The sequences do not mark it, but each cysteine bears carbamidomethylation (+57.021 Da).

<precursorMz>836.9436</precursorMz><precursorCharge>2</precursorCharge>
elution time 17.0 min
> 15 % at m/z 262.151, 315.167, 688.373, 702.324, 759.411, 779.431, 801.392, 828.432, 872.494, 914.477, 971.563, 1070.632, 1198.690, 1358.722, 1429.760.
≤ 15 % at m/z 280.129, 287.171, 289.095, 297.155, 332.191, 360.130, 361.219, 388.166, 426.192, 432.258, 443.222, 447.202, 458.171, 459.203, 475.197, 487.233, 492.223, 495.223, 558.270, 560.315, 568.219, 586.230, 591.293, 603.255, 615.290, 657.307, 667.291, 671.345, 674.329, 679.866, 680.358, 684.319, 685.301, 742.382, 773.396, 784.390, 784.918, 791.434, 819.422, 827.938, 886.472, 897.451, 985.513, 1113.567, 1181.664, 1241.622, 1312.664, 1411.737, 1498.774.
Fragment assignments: y2 +SR (262.151); y3 +V (361.219); y4 +A (432.258); y5 +Q (560.315); y6 +Q (688.373); y7 +A (759.411); y8 +L (872.494); y9 +V (971.563); y10 +V (1070.632); y11 +Q (1198.690); y12 +C (1358.722); y12++ (679.866); y13 +A (1429.760); y14++ +K (779.431); b3 +DKA (315.167); b4 +C (475.197); b5 +Q (603.255); b6 +V (702.324); b7 +V (801.392); b8 +L (914.477); b9 +A (985.513); b10 +Q (1113.567); b11 +Q (1241.622); b12 +A (1312.664); b13 +V (1411.737); b14 +S (1498.774); y6-NH3 (671.345); y7-NH3 (742.382); y11-NH3 (1181.664); b3-H2O (297.155); b4-NH3 (458.171); b5-NH3 (586.230); b6-H2O (684.319); b6-NH3 (685.301); b8-NH3 (897.451); a3 (287.171); a4 (447.202); a6 (674.329); a7 (773.396); p-H2O++ (827.938); p-NH3++ (828.432); internal CQ (289.095); internal CQV (388.166); internal ACQV (459.203); internal CQVV (487.233)
Putative IDs:
1. DKACQVVLAQQAVSR: confident
PTMs: only the fixed ones; Elemental formula: C69H121N23O23S; Theoretical neutral mass: 1671.8726 Da; Precursor mass error: +0.0 ppm; Matched intensity: 93%; Protein: FHA domain protein (MXAN_2464, Q1D9I9); Location: 33-47; Protein's organism: Myxococcus xanthus

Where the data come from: The sample was sourced from Myxococcus xanthus DK 1622. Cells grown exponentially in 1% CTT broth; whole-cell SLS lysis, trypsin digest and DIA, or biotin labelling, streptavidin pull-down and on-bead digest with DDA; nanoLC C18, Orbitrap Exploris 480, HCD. Recorded for this sample: strain: DK1622 background; material: cells. The digest was prepared with trypsin. Peptides were fragmented with HCD and the spectra were recorded on Orbitrap Exploris 480.